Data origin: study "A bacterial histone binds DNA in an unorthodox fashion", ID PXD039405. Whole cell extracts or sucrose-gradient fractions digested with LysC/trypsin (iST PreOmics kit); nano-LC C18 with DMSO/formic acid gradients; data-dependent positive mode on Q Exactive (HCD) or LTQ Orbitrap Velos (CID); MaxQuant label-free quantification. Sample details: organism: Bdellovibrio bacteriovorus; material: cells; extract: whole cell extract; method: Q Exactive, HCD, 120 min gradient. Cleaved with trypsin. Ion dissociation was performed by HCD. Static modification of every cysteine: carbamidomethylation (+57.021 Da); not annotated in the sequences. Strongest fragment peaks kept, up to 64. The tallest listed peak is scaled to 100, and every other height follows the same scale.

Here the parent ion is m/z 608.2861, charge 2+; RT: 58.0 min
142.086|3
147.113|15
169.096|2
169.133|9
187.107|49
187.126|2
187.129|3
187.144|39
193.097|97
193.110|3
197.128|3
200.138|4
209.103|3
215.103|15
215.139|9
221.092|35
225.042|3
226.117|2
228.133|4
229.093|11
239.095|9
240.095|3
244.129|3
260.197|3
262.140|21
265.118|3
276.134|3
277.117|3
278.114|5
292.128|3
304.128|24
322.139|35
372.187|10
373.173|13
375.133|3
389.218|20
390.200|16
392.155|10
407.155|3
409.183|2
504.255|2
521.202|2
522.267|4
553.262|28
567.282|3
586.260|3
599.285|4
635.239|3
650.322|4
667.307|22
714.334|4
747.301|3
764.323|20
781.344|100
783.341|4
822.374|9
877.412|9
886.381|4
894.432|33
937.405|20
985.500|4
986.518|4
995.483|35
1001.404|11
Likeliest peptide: GYTINNYQDK
Probability: 99%
PTMs: none
Elemental formula: C53H78N14O19
Calculated monoisotopic mass: 1214.5568 Da
Precursor error: +0.7 ppm
Share of listed intensity explained: 76%
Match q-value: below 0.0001
Protein: Membrane protein insertase YidC (yidC, Q6MGL3)
Residues: 106-115
Order not shown by the fragments: G1-Y2
Assigned peaks: 781.344: y6; 193.097: a2; 187.144: int(TI-CO); 221.092: b2; 995.483: y8; 322.139: b3; 894.432: y7; 553.262: y4; 304.128: b3-H2O; 667.307: y5; 262.140: y2; 937.405: b8-NH3; 764.323: y6-NH3; 390.200: y3; 147.113: y1; 373.173: y3-NH3; 229.093: int(NN); 392.155: int(NNY); 372.187: y3-H2O; 877.412: y7-NH3; 215.139: int(TI); 278.114: int(NY); 228.133: int(IN); 599.285: prec-H2O++; 200.138: int(IN-CO); 265.118: int(YT); 197.128: int(TI-H2O); 407.155: int(YQD); 244.129: y2-H2O; 292.128: int(YQ); 521.202: int(NYQD)